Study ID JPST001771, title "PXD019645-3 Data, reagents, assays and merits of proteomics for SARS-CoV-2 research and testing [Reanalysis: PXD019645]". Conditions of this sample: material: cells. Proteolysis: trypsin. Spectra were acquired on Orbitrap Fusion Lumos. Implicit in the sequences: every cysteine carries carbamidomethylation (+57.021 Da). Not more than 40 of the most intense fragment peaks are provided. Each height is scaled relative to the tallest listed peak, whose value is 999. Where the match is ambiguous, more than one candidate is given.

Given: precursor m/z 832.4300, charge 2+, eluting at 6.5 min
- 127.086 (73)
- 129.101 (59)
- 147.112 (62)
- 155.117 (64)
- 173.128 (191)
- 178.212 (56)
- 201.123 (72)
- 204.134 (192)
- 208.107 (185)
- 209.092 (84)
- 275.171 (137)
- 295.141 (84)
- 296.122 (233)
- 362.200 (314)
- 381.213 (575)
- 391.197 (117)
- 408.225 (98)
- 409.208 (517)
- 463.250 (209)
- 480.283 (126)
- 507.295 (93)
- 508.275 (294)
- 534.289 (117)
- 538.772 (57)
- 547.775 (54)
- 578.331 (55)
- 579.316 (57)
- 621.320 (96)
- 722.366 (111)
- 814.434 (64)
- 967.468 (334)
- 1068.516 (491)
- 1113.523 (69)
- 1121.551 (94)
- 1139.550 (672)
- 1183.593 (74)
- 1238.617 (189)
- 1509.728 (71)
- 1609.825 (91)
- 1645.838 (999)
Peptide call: QPSLVATGSTTSATSAGK
Posterior probability: 0.99
Not ruled out: none close
Modifications: none; Molecular formula: C68H118N20O28; Precursor mass error: +1.8 ppm; Intensity explained: 68%; Cleavages seen: 12 of 17; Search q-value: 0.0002; Residues the ladder does not order: Q1-L4, G8-T10
Assigned peaks:
y1	147.11
y2	204.13
y3	275.17
y4	362.20
y5	463.25
y6	534.29
y7	621.32
y8	722.37
y11	967.47
y12	1068.52
y13	1139.55
y14	1238.62
y1-H2O	129.10
y13-H2O	1121.55
b2-H2O	208.11
b2-NH3	209.09
b3-H2O	295.14
b3-NH3	296.12
b4-H2O	408.23
b4-NH3	409.21
b5-H2O	507.30
b5-NH3	508.28
b6-H2O	578.33
b6-NH3	579.32
b13-H2O	1183.59
int SL-CO	173.13
int SL	201.12